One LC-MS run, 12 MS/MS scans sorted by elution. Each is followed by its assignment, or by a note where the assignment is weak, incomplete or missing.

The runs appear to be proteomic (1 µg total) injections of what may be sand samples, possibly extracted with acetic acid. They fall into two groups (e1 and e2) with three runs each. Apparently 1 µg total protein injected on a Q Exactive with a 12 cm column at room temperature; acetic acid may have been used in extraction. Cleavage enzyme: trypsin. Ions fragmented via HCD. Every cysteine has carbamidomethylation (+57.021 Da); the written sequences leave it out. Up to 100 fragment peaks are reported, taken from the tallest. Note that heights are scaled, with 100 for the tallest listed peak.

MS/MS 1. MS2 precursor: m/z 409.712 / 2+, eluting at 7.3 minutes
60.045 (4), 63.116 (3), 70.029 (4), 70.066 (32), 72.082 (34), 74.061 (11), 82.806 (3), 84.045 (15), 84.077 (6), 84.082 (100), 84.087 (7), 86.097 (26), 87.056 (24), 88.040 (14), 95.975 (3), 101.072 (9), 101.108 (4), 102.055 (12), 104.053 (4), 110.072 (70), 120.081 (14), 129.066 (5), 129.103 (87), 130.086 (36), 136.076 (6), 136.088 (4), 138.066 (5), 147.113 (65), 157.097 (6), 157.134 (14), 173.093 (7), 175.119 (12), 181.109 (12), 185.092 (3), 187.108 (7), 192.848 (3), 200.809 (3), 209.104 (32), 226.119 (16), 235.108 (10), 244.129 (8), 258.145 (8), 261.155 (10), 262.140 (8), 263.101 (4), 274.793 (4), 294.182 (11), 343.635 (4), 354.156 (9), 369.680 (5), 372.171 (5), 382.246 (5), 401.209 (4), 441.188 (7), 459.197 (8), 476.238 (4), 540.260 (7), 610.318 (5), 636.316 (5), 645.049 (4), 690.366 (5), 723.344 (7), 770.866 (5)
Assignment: HAYSVNK (98%)
Mods: none
Ions assigned:
147.113 y1
261.155 y2
610.318 y5
209.104 b2
372.171 b3
459.197 b4
129.103 y1-H2O
130.086 y1-NH3
244.129 y2-NH3
354.156 b3-H2O
441.188 b4-H2O
540.260 b5-H2O
181.109 a2
60.045 imm(S)
72.082 imm(V)
84.082 imm(K-NH3)
87.056 imm(N)
101.108 imm(K)
110.072 imm(H)
136.076 imm(Y)

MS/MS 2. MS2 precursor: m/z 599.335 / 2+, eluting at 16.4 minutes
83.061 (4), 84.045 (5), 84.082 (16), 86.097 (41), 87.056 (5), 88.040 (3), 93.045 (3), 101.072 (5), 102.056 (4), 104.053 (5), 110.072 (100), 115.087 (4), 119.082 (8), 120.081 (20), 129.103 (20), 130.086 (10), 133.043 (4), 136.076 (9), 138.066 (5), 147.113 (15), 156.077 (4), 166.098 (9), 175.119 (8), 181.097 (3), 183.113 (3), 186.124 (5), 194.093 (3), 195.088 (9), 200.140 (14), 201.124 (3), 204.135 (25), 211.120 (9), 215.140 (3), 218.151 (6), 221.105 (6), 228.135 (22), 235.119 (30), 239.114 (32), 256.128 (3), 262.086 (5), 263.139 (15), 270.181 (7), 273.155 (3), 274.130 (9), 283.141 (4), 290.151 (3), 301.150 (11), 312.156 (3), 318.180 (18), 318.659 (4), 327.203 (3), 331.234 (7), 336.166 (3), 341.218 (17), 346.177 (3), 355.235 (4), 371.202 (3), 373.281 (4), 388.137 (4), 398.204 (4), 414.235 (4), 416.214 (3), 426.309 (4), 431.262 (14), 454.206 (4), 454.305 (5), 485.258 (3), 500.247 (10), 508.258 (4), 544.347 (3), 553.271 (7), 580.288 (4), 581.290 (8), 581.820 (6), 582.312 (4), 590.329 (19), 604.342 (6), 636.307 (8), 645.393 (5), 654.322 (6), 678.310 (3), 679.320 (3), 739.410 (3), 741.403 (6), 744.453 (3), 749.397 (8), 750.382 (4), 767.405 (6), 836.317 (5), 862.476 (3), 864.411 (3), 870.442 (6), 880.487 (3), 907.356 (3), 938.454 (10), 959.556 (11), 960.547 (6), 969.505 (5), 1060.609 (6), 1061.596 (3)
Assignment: HTSQVTILNGK (99%)
Mods: none
Ions assigned:
147.113 y1
204.135 y2
318.180 y3
431.262 y4
544.347 y5
645.393 y6
744.453 y7
959.556 y9
1060.609 y10
239.114 b2
454.206 b4
553.271 b5
654.322 b6
767.405 b7
880.487 b8
129.103 y1-H2O
130.086 y1-NH3
186.124 y2-H2O
301.150 y3-NH3
414.235 y4-NH3
221.105 b2-H2O
636.307 b6-H2O
318.659 b6-H2O++
749.397 b7-H2O
750.382 b7-NH3
862.476 b8-H2O
211.120 a2
739.410 a7
590.329 prec-H2O++
183.113 int. VT-H2O
200.140 int. QV-CO
201.124 int. VT
215.140 int. TI
228.135 int. QV
341.218 int. ILN
416.214 int. TSQV
84.045 imm(Q-NH3)
84.082 imm(K-NH3)
86.097 imm(L/I)
87.056 imm(N)
101.072 imm(Q)
110.072 imm(H)

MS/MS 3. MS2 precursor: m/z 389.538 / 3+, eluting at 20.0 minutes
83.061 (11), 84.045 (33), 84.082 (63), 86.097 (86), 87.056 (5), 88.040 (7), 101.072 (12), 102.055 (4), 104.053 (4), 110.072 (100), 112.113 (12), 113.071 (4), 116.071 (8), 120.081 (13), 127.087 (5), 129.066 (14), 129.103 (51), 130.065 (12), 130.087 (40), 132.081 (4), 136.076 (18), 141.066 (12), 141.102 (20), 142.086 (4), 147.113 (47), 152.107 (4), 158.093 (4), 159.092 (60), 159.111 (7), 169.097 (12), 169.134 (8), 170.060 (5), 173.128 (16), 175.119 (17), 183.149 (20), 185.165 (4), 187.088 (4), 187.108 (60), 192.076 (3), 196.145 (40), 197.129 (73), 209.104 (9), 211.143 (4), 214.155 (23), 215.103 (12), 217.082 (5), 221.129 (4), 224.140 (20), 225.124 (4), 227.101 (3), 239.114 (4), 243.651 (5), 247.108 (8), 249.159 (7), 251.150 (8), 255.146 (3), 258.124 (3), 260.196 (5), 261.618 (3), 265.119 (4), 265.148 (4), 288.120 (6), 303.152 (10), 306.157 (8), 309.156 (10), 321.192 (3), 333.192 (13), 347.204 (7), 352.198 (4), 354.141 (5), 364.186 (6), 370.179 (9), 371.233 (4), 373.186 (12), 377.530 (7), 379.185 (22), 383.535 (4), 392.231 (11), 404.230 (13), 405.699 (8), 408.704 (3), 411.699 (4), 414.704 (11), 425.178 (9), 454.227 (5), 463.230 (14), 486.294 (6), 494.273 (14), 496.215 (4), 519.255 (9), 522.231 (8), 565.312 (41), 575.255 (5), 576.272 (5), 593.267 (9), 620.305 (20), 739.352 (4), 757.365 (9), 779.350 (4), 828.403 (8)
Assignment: QLPAHTDAWK (99%)
Mods: none
Ions assigned:
147.113 y1
333.192 y2
404.230 y3
519.255 y4
620.305 y5
757.365 y6
379.185 y6++
828.403 y7
414.704 y7++
463.230 y8++
309.156 y8+++
129.103 y1-H2O
130.087 y1-NH3
739.352 y6-H2O
370.179 y6-H2O++
405.699 y7-H2O++
454.227 y8-H2O++
224.140 b2-H2O
225.124 b2-NH3
321.192 b3-H2O
392.231 b4-H2O
265.148 b5-H2O++
373.186 b7-H2O++
408.704 b8-H2O++
101.072 a1
214.155 a2
383.535 prec-H2O+++
141.102 int. PA-CO
169.097 int. PA
183.149 int. LP-CO
209.104 int. AH
211.143 int. LP
217.082 int. TD
239.114 int. HT
258.124 int. AW
288.120 int. TDA
306.157 int. PAH
354.141 int. HTD
425.178 int. AHTD
522.231 int. PAHTD
593.267 int. PAHTDA
84.045 imm(Q-NH3)
84.082 imm(K-NH3)
86.097 imm(L/I)
88.040 imm(D)
110.072 imm(H)
159.092 imm(W)

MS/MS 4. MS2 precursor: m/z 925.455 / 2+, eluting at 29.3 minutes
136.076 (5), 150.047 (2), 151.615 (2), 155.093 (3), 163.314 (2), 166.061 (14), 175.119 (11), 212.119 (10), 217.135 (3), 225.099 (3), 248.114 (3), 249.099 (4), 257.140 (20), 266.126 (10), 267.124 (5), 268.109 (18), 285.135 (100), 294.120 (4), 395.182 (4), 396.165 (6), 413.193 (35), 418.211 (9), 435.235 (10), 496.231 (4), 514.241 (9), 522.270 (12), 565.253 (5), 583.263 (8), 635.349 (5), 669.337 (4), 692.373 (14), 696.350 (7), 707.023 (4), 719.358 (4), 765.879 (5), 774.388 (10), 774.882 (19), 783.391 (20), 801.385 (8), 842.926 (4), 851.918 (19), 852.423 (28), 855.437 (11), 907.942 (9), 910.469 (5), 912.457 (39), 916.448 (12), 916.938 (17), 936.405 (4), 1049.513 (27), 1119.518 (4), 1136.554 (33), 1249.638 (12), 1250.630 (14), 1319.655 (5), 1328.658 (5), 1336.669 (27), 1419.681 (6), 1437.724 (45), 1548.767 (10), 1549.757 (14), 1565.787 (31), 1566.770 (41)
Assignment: FHQTSLSHGYGLSPYR (99%)
Mods: none
Ions assigned:
175.119 y1
435.235 y3
522.270 y4
635.349 y5
692.373 y6
855.437 y7
912.457 y8
1049.513 y9
1136.554 y10
1249.638 y11
1336.669 y12
1437.724 y13
719.358 y13++
1565.787 y14
783.391 y14++
851.918 y15++
285.135 b2
413.193 b3
514.241 b4
801.385 b7
1328.658 b12
418.211 y3-NH3
1119.518 y10-NH3
1319.655 y12-NH3
1548.767 y14-NH3
774.388 y14-H2O++
774.882 y14-NH3++
842.926 y15-H2O++
267.124 b2-H2O
395.182 b3-H2O
396.165 b3-NH3
496.231 b4-H2O
583.263 b5-H2O
696.350 b6-H2O
257.140 a2
916.448 prec-H2O++
916.938 prec-NH3++
225.099 int. SH
266.126 int. HQ
136.076 imm(Y)
852.423 y15++ 13C

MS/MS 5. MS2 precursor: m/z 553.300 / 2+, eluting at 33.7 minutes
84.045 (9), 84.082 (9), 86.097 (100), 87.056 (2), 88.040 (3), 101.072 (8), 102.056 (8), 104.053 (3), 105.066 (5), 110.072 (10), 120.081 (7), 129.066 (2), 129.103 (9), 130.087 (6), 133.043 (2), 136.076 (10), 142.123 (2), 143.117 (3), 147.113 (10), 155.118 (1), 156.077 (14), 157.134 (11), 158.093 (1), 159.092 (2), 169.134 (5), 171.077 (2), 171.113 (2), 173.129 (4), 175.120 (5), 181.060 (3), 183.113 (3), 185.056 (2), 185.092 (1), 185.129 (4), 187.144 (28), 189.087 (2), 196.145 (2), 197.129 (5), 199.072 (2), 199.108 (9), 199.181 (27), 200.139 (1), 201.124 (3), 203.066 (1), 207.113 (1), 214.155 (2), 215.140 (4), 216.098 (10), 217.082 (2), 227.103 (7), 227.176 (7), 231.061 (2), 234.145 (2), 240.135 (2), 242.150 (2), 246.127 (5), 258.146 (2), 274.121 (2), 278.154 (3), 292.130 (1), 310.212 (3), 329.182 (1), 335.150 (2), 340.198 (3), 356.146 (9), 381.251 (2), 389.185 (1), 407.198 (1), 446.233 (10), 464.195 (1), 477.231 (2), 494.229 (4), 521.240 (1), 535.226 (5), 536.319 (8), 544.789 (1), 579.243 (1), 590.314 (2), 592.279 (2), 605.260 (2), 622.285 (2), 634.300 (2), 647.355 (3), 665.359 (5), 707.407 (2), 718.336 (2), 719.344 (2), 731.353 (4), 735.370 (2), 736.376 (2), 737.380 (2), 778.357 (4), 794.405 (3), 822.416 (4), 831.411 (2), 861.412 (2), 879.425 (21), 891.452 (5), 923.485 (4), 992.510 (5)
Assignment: ILGSLQSEMK (99%)
Mods: none
Ions assigned:
147.113 y1
278.154 y2
407.198 y3
494.229 y4
622.285 y5
735.370 y6
879.425 y8
992.510 y9
227.176 b2
129.103 y1-H2O
130.087 y1-NH3
389.185 y3-H2O
605.260 y5-NH3
861.412 y8-H2O
199.181 a2
544.789 prec-NH3++
240.135 int. LGS-H2O
258.146 int. LGS
329.182 int. SLQ
84.045 imm(E-H2O)
84.082 imm(K-NH3)
86.097 imm(L/I)
101.072 imm(Q)
102.056 imm(E)
104.053 imm(M)

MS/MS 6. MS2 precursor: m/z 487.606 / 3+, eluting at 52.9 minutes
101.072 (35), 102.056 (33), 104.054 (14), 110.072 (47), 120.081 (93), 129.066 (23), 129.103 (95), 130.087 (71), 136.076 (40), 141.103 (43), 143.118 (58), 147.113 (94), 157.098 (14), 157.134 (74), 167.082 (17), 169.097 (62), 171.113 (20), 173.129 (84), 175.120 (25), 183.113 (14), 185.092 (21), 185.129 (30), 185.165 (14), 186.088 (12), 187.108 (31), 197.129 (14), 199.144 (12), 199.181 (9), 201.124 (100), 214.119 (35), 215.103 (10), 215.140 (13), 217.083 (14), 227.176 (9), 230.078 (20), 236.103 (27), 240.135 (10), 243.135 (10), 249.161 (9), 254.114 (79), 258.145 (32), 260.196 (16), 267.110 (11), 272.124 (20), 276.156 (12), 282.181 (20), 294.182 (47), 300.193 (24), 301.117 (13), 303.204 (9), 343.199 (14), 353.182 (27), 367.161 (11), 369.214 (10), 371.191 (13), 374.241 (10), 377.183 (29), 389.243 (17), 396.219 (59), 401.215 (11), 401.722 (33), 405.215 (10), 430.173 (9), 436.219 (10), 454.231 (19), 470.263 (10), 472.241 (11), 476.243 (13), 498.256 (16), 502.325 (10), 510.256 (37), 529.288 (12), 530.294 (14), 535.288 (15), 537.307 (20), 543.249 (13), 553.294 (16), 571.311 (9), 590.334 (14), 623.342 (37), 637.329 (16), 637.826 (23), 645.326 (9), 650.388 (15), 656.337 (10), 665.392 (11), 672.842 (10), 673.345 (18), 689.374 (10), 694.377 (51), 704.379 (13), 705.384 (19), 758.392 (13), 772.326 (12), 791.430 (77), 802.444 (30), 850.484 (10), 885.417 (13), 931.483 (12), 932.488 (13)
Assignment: TVVPSSVPALSEFK (99%)
Mods: none
Ions assigned:
147.113 y1
294.182 y2
510.256 y4
623.342 y5
694.377 y6
791.430 y7
396.219 y7++
201.124 b2
300.193 b3
571.311 b6
129.103 y1-H2O
130.087 y1-NH3
405.215 y3-H2O
183.113 b2-H2O
282.181 b3-H2O
553.294 b6-H2O
173.129 a2
254.114 int. PSS-H2O
272.124 int. PSS
369.214 int. PALS
371.191 int. VPSS
498.256 int. PALSE
645.326 int. PALSEF
102.056 imm(E)
120.081 imm(F)
Looks chimeric with: LAGGDIEHYLLEK/3 at m/z 486.59, with b2 185.129, y2 276.156, y3 389.243, y4 502.325, y5 665.392, y6 802.444

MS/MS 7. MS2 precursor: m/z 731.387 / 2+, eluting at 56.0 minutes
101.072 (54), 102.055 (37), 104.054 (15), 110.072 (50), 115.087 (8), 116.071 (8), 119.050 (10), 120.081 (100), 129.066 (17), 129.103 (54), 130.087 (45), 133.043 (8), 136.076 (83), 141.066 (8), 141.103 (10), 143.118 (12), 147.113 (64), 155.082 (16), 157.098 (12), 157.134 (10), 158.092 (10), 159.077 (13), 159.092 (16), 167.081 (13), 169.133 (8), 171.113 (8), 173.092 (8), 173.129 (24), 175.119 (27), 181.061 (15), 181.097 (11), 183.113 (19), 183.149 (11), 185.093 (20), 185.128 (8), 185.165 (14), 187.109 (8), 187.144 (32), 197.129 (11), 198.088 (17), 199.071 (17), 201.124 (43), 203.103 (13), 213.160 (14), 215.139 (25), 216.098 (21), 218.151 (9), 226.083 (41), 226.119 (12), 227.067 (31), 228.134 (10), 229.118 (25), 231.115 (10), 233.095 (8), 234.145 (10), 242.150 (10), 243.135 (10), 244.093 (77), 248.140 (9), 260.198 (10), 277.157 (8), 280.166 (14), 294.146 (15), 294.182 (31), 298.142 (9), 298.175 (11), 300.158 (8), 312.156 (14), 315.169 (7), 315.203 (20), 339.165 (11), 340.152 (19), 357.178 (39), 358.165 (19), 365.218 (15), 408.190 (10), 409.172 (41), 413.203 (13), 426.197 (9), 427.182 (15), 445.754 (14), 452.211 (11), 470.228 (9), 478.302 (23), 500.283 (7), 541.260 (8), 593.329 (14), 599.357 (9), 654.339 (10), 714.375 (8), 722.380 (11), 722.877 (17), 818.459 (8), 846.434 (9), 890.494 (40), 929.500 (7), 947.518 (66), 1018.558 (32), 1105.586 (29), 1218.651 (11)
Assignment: QDLSAGPSLDLAFK (99%)
Mods: none
Ions assigned:
147.113 y1
294.182 y2
365.218 y3
478.302 y4
593.329 y5
890.494 y8
445.754 y8++
947.518 y9
1018.558 y10
1105.586 y11
244.093 b2
357.178 b3
129.103 y1-H2O
130.087 y1-NH3
277.157 y2-NH3
929.500 y9-H2O
226.083 b2-H2O
227.067 b2-NH3
339.165 b3-H2O
340.152 b3-NH3
426.197 b4-H2O
427.182 b4-NH3
101.072 a1
216.098 a2
722.380 prec-H2O++
722.877 prec-NH3++
129.066 int. AG
141.066 int. SA-H2O
155.082 int. GP
157.098 int. PS-CO
157.134 int. LA-CO
159.077 int. SA
167.081 int. PS-H2O
173.129 int. LS-CO
183.113 int. LS-H2O
185.093 int. PS
185.128 int. LA
201.124 int. LS
226.119 int. AGP
229.118 int. DL
280.166 int. PSL-H2O
298.175 int. PSL
300.158 int. DLA
413.203 int. PSLD
120.081 imm(F)

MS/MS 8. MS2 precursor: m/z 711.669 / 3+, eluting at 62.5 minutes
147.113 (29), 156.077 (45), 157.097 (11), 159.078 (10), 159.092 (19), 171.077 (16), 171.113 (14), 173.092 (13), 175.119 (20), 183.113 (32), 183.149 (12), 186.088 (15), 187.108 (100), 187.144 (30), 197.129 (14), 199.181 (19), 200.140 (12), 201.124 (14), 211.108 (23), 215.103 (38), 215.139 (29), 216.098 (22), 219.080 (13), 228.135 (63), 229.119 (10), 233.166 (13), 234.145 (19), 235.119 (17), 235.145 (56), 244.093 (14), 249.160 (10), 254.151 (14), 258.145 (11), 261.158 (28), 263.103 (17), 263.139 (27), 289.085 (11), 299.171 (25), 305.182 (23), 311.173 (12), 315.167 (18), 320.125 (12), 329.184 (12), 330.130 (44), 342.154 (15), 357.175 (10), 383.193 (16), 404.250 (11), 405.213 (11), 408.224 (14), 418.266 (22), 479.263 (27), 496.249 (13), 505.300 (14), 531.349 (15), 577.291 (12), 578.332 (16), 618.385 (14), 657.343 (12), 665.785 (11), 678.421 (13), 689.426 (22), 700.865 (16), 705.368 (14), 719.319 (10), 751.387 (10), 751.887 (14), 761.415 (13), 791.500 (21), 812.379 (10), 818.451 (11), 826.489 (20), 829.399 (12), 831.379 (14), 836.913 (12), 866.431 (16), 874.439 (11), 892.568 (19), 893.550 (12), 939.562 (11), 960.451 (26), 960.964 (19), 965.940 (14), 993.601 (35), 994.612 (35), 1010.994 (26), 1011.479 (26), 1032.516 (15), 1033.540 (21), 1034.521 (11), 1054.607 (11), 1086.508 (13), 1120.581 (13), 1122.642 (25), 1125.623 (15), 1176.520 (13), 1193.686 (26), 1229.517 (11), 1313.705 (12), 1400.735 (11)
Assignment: DVDMGNTSGMADLHALTSGLK (99%)
Mods: none
Ions assigned:
147.113 y1
404.250 y4
505.300 y5
618.385 y6
689.426 y7
826.489 y8
939.562 y9
1054.607 y10
1125.623 y11
1313.705 y13
657.343 y13++
1400.735 y14
700.865 y14++
751.387 y15++
836.913 y17++
215.103 b2
330.130 b3
187.108 a2
258.145 int. SGL
751.887 y15++ 13C
Looks chimeric with: LNAETTLFIIASK/2 at m/z 710.91, with b2 228.135, y2 234.145, b3 299.171, y3 305.182, y4 418.266, y5 531.349, y6 678.421, y7 791.500, y9 993.601, y10 1122.642, y11 1193.686

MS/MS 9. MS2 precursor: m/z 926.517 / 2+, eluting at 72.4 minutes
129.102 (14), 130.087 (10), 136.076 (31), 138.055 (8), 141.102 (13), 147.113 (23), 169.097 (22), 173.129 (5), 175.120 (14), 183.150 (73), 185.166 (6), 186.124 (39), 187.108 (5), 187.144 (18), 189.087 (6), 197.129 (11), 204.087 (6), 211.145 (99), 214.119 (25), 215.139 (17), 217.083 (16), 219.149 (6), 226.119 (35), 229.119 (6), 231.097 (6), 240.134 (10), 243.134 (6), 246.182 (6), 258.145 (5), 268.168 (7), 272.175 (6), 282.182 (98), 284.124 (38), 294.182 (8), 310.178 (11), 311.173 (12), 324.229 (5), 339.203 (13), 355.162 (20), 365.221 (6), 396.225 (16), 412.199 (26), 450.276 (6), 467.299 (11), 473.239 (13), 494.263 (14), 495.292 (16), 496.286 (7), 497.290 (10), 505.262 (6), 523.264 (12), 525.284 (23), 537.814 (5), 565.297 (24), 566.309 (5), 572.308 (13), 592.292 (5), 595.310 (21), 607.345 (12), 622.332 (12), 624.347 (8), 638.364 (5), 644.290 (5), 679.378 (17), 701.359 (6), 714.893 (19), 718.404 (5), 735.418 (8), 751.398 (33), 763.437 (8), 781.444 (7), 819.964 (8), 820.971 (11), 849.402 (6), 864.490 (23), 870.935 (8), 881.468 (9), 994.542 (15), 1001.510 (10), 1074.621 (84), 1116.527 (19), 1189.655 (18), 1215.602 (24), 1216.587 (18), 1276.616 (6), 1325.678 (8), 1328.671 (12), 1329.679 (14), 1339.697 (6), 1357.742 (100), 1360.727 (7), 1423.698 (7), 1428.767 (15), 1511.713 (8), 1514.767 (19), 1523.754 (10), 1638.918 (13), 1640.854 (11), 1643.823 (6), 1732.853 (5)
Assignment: NVPLAPADPILGVTEAFK (99%)
Mods: none
Ions assigned:
147.113 y1
294.182 y2
365.221 y3
494.263 y4
595.310 y5
751.398 y7
864.490 y8
1074.621 y10
537.814 y10++
1189.655 y11
1357.742 y13
679.378 y13++
1428.767 y14
714.893 y14++
1638.918 y16
819.964 y16++
214.119 b2
311.173 b3
495.292 b5
129.102 y1-H2O
130.087 y1-NH3
622.332 y12-NH3++
186.124 a2
467.299 a5
240.134 int. APA
258.145 int. GVT
282.182 int. PLA
284.124 int. PAD
324.229 int. PIL
355.162 int. APAD
450.276 int. PLAPA
565.297 int. PLAPAD
607.345 int. PADPIL

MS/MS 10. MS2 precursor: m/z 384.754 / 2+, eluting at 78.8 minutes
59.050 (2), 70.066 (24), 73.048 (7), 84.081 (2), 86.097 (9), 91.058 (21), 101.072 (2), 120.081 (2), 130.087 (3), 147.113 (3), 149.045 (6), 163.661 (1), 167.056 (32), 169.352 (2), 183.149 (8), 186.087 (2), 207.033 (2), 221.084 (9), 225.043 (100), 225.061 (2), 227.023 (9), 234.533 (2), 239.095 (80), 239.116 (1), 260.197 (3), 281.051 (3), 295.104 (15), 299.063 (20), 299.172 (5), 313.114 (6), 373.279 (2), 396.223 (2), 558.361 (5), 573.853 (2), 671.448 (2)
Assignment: NALPLLK (35%); IPANLLK (30%); PLAGGLLK (15%)
Ions assigned under the best match:
147.113 y1
260.197 y2
373.279 y3
186.087 b2
299.172 b3
396.223 b4
130.087 y1-NH3
70.066 imm(P)
84.081 imm(K-NH3)
86.097 imm(L/I)

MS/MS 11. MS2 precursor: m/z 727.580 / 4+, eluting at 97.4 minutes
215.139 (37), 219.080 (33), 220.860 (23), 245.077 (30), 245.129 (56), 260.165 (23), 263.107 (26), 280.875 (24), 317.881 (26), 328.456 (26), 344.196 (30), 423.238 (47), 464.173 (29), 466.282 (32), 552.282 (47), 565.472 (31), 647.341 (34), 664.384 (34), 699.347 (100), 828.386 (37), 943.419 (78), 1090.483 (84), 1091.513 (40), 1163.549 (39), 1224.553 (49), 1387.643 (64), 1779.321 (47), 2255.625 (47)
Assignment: TLSEEDVMSYSMFPTVFDEFETFR (90%)
Mods: none
Ions assigned:
423.238 y3
552.282 y4
699.347 y5
828.386 y6
943.419 y7
1090.483 y8
1387.643 y11
215.139 b2
219.080 int. MS
245.077 int. ED
245.129 int. FP

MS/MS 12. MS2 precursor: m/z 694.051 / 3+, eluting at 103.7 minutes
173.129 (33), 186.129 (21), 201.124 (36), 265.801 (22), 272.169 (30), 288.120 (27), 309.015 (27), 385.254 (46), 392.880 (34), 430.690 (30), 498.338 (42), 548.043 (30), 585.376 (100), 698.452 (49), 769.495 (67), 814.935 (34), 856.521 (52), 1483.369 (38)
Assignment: LGDIDLFSYSLSALSLLPR (90%)
Mods: none
Ions assigned:
272.169 y2
385.254 y3
498.338 y4
585.376 y5
698.452 y6
769.495 y7
856.521 y8
173.129 int. SL-CO
201.124 int. SL